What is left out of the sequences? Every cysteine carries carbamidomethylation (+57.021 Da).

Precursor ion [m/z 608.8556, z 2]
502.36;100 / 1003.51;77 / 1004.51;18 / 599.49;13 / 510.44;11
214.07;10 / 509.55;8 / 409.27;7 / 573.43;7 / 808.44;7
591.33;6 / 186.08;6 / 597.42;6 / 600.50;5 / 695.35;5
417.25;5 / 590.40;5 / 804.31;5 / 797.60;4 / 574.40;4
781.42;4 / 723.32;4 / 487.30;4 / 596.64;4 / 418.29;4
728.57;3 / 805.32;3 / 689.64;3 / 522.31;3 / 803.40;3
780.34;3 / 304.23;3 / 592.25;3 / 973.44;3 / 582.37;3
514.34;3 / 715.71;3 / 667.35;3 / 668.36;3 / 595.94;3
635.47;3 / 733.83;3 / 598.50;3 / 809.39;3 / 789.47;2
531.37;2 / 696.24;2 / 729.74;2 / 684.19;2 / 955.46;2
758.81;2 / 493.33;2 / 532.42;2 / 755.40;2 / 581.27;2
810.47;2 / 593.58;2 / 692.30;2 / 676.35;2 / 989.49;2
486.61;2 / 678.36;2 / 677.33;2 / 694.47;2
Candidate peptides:
* NVPASLLLFSR 99%
Modifications: none | Elemental formula: C56H93N15O15 | Precursor mass error: -0.7 ppm | Explained intensity: 61% | Measured neutral mass: 1215.697 Da | Order not fixed by the main ion series: N1-V2, P3-L6, S10-R11
What each peak is:
186.08 → a(2)
214.07 → b(2)
409.27 → y(3)
502.36 → y(9)++
522.31 → y(4)
582.37 → b(6)
599.49 → prec-H2O++
667.35 → a(7)
678.36 → b(7)-NH3
695.35 → b(7)
696.24 → b(7) iso1
808.44 → b(8)
809.39 → b(8) iso1
955.46 → b(9)
1003.51 → y(9)
1004.51 → y(9) iso1

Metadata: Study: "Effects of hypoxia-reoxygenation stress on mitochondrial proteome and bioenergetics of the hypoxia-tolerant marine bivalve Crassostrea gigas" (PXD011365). The sample is from Magallana gigas. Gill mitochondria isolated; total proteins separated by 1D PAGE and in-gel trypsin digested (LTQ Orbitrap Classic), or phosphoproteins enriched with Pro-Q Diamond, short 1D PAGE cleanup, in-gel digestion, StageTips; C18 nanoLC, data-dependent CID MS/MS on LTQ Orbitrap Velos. Sample details: material: gill mitochondria; extract: phosphoprotein-enriched mitochondrial proteins. Digestion of the proteins employed trypsin. Low-resolution MS/MS; allow 0.5 m/z on fragment masses.